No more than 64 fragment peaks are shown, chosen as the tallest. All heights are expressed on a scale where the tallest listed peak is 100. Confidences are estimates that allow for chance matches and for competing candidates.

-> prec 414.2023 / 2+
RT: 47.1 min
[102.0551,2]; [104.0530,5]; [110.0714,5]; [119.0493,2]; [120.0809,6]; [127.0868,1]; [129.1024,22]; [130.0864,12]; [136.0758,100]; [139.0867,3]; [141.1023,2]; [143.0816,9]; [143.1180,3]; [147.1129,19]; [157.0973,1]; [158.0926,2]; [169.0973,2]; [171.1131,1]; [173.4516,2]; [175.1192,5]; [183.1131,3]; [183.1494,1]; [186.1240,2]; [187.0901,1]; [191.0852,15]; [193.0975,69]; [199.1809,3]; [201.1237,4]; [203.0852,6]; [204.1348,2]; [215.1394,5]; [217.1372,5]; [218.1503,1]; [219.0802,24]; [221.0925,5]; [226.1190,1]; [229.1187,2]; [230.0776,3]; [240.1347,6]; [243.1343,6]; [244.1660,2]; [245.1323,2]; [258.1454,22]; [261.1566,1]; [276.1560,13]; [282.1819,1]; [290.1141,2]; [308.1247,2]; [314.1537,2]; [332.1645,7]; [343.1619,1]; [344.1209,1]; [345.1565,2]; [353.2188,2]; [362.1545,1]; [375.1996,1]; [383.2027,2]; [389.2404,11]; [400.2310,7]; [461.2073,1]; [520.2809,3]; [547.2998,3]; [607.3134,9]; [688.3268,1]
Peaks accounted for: 147.1129 is y1 +K, 276.1560 is y2 +E, 389.2404 is y3 +L, 520.2809 is y4 +M, 607.3134 is y5 +S, 221.0925 is b2 +GY, 308.1247 is b3 +S, 129.1024 is y1-H2O, 130.0864 is y1-NH3, 258.1454 is y2-H2O, 290.1141 is b3-H2O, 193.0975 is a2, 191.0852 is int SM-CO, 215.1394 is int LE-CO, 217.1372 is int ML-CO, 219.0802 is int SM, 243.1343 is int LE, 245.1323 is int ML, 314.1537 is int SML-H2O, 332.1645 is int SML, 461.2073 is int SMLE, 102.0551 is imm(E), 104.0530 is imm(M), 136.0758 is imm(Y)
Assignment: GYSMLEK
Probability correct: 0.98
Mods: none
Error: +0.7 ppm
Bonds covered: 5 of 6
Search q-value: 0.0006
Protein: asparaginase (ansB, D5RBI8)
Organism: Fusobacterium nucleatum
Precursor neutral mass: 826.390 Da

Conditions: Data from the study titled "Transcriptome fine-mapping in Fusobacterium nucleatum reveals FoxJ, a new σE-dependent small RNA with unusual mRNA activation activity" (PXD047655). Sample: Fusobacterium nucleatum subsp. nucleatum ATCC 23726. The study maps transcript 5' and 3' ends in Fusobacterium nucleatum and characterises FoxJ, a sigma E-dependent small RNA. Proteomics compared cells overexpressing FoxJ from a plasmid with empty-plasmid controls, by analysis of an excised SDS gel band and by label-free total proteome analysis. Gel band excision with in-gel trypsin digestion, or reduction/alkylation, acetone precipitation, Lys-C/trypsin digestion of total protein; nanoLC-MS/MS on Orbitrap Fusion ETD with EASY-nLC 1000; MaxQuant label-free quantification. Sample conditions: strain: ATCC 23726; material: cells; genome: NZ_CP028109.1. Protease used: trypsin. Note that the data were acquired on Orbitrap Fusion with HCD fragmentation.